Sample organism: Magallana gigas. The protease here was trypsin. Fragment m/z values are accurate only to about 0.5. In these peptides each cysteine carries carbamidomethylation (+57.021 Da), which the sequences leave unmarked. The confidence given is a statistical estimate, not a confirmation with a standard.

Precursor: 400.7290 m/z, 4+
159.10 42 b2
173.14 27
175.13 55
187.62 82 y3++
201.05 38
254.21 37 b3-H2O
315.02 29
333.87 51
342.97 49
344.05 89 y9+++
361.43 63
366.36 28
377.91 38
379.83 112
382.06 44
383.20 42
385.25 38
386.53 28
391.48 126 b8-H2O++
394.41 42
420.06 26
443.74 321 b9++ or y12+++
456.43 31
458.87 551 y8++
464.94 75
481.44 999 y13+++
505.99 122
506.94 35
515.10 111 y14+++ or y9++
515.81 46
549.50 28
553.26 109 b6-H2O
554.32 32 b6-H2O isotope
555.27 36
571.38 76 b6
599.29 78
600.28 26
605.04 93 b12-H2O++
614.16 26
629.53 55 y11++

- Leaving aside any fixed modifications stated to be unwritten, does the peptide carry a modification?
  The answer is no.

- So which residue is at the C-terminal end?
  Lysine [K].

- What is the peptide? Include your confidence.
  1. GTIADIIDSKPDVKK: 0.99

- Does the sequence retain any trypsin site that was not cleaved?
  The count is 1, after K14.